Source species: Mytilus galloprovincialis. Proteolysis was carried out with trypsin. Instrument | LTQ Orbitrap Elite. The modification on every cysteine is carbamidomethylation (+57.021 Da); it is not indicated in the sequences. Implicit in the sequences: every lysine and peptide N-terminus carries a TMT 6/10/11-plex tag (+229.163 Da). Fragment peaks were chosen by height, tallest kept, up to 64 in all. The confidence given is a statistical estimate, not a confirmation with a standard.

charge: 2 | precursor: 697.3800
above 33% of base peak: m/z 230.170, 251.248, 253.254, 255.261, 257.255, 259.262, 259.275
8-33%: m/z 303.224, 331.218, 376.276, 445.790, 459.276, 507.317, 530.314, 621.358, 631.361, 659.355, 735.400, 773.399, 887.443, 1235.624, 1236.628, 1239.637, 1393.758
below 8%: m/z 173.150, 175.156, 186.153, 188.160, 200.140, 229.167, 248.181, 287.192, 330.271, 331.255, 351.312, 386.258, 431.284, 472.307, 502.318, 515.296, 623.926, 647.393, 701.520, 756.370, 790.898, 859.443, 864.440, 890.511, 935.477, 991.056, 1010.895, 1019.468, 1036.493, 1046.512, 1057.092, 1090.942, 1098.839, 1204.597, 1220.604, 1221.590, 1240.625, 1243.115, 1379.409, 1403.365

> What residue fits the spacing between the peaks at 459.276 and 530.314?
Taking the difference yields 71.038, in agreement with alanine (A), residue mass 71.037.

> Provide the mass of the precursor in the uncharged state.
M = (m/z − 1.00728) × 2 = 1392.745 Da.

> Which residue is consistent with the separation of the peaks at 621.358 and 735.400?
Here the gap is 114.042, a match for asparagine (N) with its residue mass of 114.043.

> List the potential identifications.
TQAENNMK, 0.99

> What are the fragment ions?
intact tag at 230.170, a1+ at 303.224, b1+ at 331.218, y1+ at 376.276, a2+ at 431.284, b2+ at 459.276, a3+ at 502.318, y2+ at 507.317, b3+ at 530.314, y3+ at 621.358, a4+ at 631.361, b4+ at 659.355, y4+ at 735.400, b5-NH3+ at 756.370, b5+ at 773.399, a6+ at 859.443, y5+ at 864.440, b6+ at 887.443, y6+ at 935.477, y7-NH3+ at 1046.512, prec+ at 1393.758

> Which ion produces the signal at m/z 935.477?
That peak, m/z 935.477, is y6+: the last 6 residues (AENNMK), charge 1+.

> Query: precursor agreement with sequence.
Using the theoretical m/z of 697.3791, one obtains an error of +1.3 ppm.